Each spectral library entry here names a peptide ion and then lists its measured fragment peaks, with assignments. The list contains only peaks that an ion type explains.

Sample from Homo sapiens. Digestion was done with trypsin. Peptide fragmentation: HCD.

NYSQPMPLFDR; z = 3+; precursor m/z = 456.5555
[120.082, 3] [Imm-F]|[136.076, 7] [Imm-Y]|[158.093, 2] [y1-17]|[175.120, 21] [y1]|[183.150, 8] [int. PL-28]
[211.145, 7] [int. PL]|[216.099, 4] [int. SQ]|[250.120, 21] [a2]|[261.088, 2] [b2-17]|[263.104, 1] [int. FD]
[273.121, 3] [y2-17]|[278.115, 25] [b2]|[290.147, 2] [y2]|[313.153, 1] [int. SQP]|[324.180, 8] [y5^2+]
[347.136, 9] [b3-18]|[358.213, 2] [int. PLF]|[365.146, 3] [b3]|[420.191, 5] [y3-17]|[437.217, 14] [y3]
[473.240, 3] [int. PLFD]|[475.196, 18] [b4-18]|[493.206, 17] [b4]|[550.301, 11] [y4]|[572.250, 4] [b5-18]
[573.236, 4] [b5-17]|[590.260, 11] [b5]|[629.345, 2] [y5-18]|[630.329, 6] [y5-17]|[647.354, 100] [y5]
[778.394, 1] [y6]|[875.448, 6] [y7]
Chance of being right: 0.99

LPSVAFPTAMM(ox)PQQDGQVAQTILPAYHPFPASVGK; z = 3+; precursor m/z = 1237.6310
[185.092, 8] [int. PS]|[204.135, 4] [y2]|[226.120, 8] [int. PQ]|[258.144, 5] [int. SVA]|[266.151, 22] [int. PSV-18]
[280.166, 9] [b3-18]|[284.160, 20] [int. PSV]|[298.177, 15] [b3]|[355.200, 29] [int. PSVA]|[369.250, 8] [a4]
[379.235, 9] [b4-18]|[390.234, 4] [y4]|[397.244, 6] [b4]|[429.177, 4] [int. QQDG]|[440.286, 5] [a5]
[450.271, 7] [b5-18]|[468.283, 25] [b5]|[502.267, 27] [int. PSVAF]|[526.226, 5] [int. PQQDG]|[548.226, 8] [int. PTAMM(ox)]
[558.326, 34] [y6]|[587.358, 38] [a6]|[597.339, 19] [b6-18]|[615.354, 27] [b6]|[635.834, 18] [y12^2+]
[654.285, 8] [int. PQQDGQ]|[692.376, 6] [y13^2+]|[802.443, 54] [y8]|[884.486, 6] [b9]|[1015.531, 7] [b10]
[1162.570, 41] [b11]|[1270.662, 100] [y12]|[1275.163, 22] [y24^2+]|[1383.734, 49] [y13]|[1496.831, 16] [y14]
[1597.878, 8] [y15]|[1796.974, 17] [y17]
Chance of being right: 0.95

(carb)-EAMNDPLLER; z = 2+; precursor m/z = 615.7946
[102.055, 37] [Imm-E]|[104.053, 34] [Imm-M]|[145.061, 27] [a1]|[173.056, 100] [b1]|[175.090, 8] [int. AM-28]
[175.119, 24] [y1]|[203.085, 10] [int. AM]|[244.093, 84] [b2]|[246.091, 13] [int. MN]|[304.161, 17] [y2]
[361.117, 8] [int. MND]|[375.133, 7] [b3]|[417.246, 11] [y3]|[627.382, 88] [y5]|[742.410, 23] [y6]
[856.452, 55] [y7]|[987.494, 19] [y8]|[1058.528, 26] [y9]
Chance of being right: 0.99

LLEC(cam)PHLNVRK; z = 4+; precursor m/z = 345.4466
[102.055, 11] [Imm-E]|[110.072, 25] [Imm-H]|[129.102, 100] [y1-18]|[130.086, 33] [y1-17]|[133.043, 6] [Imm-C(cam)]
[147.113, 52] [y1]|[199.181, 22] [a2]|[383.737, 11] [y6^2+]|[432.265, 9] [y7^2+]|[516.326, 16] [y4]
[629.411, 29] [y5]|[766.467, 10] [y6]|[863.521, 13] [y7]
Chance of being right: 0.98

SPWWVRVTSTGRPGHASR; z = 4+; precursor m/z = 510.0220
[157.098, 22] [a2]|[159.092, 22] [Imm-W]|[175.120, 7] [y1]|[185.093, 10] [b2]|[256.146, 5] [int. PW-28]
[284.141, 6] [int. PW]|[312.664, 2] [y6^2+]|[371.171, 4] [b3]|[406.715, 2] [b6^2+]|[461.255, 5] [y13^3+]
[469.753, 2] [y9^2+]|[488.263, 21] [y17^4+]|[488.513, 23] [y17^4+ isotope]|[488.764, 22] [y17^4+ 2nd isotope]|[494.276, 21] [y14^3+]
[505.764, 3] [precursor-17^4+]|[513.269, 8] [y10^2+]|[556.303, 73] [y15^3+]|[563.791, 6] [y11^2+]|[604.323, 2] [y12-18^2+]
[607.305, 6] [y6-17]|[613.325, 11] [y12^2+]|[618.330, 100] [y16^3+]|[624.324, 12] [y6]|[629.322, 15] [b11^2+]
[650.682, 11] [y17^3+]|[682.868, 2] [y13-17^2+]|[732.399, 4] [y14-17^2+]
Chance of being right: 0.99